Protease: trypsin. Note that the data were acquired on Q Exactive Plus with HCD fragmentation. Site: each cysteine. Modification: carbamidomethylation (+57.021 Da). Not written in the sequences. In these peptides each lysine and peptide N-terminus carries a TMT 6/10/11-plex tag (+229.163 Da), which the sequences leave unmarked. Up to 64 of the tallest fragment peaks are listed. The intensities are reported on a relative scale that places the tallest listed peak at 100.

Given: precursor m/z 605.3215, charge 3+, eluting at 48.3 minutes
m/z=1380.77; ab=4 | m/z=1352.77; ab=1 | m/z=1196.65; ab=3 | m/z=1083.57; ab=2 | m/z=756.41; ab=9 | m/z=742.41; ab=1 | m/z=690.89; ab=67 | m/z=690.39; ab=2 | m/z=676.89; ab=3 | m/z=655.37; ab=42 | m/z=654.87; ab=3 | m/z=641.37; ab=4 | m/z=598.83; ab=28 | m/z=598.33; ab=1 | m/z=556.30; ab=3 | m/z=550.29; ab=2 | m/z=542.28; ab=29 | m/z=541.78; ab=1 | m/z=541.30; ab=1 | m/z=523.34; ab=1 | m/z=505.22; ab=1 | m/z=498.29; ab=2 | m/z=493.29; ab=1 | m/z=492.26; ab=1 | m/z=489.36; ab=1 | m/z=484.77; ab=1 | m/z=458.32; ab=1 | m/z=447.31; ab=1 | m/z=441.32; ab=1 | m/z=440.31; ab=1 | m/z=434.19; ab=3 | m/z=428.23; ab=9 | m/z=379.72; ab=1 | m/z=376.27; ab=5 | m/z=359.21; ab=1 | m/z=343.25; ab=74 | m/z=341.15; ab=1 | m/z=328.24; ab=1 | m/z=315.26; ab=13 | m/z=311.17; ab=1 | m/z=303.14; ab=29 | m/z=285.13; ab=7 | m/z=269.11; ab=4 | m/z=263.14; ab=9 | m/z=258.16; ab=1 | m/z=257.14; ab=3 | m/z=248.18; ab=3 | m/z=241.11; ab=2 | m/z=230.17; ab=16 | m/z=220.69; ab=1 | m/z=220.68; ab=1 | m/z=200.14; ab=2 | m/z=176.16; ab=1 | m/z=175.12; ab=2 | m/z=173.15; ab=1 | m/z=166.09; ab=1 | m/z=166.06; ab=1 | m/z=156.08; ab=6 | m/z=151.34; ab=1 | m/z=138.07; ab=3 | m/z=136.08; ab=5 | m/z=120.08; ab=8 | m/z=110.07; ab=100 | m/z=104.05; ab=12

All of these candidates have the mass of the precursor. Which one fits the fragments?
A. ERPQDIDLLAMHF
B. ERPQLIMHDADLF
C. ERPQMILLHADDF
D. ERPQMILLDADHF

A
Matched b and y ions stand at 16 for A, 3 for B, 3 for C and 5 for D.

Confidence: 99%
Peak labels:
y1	166.09
y2	303.14
y3	434.19
y4	505.22
b1	359.21
b2++	258.16
b5++	428.23
b6++	484.77
b7	1083.57
b7++	542.28
b8	1196.65
b8++	598.83
b9++	655.37
b10	1380.77
b10++	690.89
b11++	756.41
y2-H2O	285.13
b2-NH3	498.29
a10	1352.77
internal-MH-CO	241.11
internal-MH	269.11
internal-PQD	341.15
immonium M	104.05
immonium H	110.07
immonium F	120.08
tag ion	230.17